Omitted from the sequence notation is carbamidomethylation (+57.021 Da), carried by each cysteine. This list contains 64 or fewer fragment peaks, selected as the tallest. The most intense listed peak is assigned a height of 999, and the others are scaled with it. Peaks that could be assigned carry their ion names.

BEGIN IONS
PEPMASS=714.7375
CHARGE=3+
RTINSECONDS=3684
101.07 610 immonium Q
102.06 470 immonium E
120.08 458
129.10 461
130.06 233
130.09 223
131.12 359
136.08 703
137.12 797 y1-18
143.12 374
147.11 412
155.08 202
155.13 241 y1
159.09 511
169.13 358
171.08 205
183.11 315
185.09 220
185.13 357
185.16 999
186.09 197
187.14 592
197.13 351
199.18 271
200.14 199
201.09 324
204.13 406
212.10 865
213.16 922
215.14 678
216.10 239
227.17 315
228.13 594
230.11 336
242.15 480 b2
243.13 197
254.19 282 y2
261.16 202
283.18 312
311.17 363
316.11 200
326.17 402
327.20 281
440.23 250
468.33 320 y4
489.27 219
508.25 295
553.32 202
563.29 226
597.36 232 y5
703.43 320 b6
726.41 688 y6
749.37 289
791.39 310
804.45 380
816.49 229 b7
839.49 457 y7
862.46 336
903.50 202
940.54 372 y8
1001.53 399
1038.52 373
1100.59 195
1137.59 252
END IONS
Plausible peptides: {"LQK[Label:13C(6)15N(2)]PVEIAEDATLEETLVK[Label:13C(6)15N(2)]": "99%"}
Modifications: a heavy SILAC label on K3 and a heavy SILAC label on K19; Calculated mass: 2141.1802 Da; Backbone bonds with an ion: 10 of 18; Source protein: PIN2/TERF1-interacting telomerase inhibitor 1 (PINX1, Q96BK5); Residues: 302-320; Observed mass: 2141.191 Da

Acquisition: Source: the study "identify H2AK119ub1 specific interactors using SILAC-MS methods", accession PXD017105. Species sampled: Homo sapiens. The study seeks nuclear proteins that bind specifically to nucleosomes carrying H2A lysine 119 monoubiquitination. Immobilised unmodified H2A or H2AK119ub1 mononucleosomes were incubated with SILAC light or heavy 293T nuclear extracts, and the pull-downs were combined and analysed in forward and label-swapped reverse experiments, each in duplicate. SILAC-labelled 293T nuclear extract; pull-down with biotinylated H2A or H2AK119ub1 mononucleosomes on streptavidin beads; light and heavy eluates combined, in-gel digested; nano-LC-MS/MS on Easy nLC 1000 with Q Exactive. Recorded for this sample: strain: HEK293T; material: nuclear extract pull-down; extract: mononucleosome pull-down, in-gel digest; bait: H2AK119ub1 mononucleosome and unmodified H2A mononucleosome mixed. Protease used: trypsin. Instrument = Q Exactive; fragmentation = HCD.